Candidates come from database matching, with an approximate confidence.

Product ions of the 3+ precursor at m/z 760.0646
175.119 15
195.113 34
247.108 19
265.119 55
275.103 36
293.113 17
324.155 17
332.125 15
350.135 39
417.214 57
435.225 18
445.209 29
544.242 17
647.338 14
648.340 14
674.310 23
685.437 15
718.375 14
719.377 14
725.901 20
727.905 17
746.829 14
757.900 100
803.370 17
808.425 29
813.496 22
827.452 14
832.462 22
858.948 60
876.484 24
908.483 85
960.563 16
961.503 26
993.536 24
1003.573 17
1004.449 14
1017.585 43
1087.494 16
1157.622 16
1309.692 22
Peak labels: 1157.622 [y10] | 757.900 [y13^2] | 808.425 [y14^2] | 858.948 [y15^2] | 908.483 [y16^2] | 993.536 [y18^2] | 293.113 [b2] | 350.135 [b3] | 725.901 [y13-CH4SO^2] | 876.484 [y16-CH4SO^2] | 275.103 [b2-H2O] | 332.125 [b3-H2O] | 445.209 [b4-H2O] | 265.119 [a2]
Proposed sequence: EYGIVTTPM(ox)LHYFVVAANTK(+8), probability 0.90
Modifications: oxidation on M9 and a heavy SILAC label on K20 | Formula: C99[13C]6H160N22[15N]2O30S | Theoretical neutral mass: 2277.1595 Da | Matched intensity: 51% | Bond coverage: 7 of 19 | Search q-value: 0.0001 | Taxon: Drosophila melanogaster | Neutral mass: 2277.172 Da | Stretches of unproven order: E1-Y2, P8-L10, H11-K20

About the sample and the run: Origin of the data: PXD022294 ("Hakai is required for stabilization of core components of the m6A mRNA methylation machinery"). Derived from Drosophila melanogaster. Recorded for this sample: strain: S2R+; material: cells; silac mix: Hakai knockdown (heavy) vs lacZ control knockdown (light), forward. Enzyme used for proteolysis: trypsin. Run on Q Exactive Plus, fragmented with HCD.